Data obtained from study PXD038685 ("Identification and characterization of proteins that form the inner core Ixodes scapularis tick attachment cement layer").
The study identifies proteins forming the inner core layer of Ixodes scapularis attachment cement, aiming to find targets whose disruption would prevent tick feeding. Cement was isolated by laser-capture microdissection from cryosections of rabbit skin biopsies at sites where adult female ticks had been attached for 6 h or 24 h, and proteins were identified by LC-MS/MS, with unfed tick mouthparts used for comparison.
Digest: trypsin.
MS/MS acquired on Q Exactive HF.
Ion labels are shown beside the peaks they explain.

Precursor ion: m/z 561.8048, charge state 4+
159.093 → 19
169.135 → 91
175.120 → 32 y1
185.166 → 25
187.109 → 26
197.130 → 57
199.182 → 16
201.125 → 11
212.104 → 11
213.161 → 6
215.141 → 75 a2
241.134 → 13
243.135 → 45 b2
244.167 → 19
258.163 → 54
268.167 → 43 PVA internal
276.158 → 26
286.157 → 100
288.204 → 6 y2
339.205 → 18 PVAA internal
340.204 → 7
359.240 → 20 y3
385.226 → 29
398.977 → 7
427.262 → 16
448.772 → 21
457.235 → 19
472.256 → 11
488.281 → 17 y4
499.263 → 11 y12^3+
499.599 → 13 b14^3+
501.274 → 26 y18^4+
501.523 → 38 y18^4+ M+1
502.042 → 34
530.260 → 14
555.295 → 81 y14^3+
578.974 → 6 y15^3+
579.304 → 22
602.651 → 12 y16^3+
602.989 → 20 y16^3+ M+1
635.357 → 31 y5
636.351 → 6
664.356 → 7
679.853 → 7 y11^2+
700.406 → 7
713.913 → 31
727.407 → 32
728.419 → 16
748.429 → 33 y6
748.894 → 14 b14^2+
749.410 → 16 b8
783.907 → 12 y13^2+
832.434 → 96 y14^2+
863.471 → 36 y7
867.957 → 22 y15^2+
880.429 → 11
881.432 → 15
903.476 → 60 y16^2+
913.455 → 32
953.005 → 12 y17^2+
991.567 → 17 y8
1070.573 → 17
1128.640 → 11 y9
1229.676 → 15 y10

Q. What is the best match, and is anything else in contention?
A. LEPVAAPAHETHKDIFEAIR, very high, 99%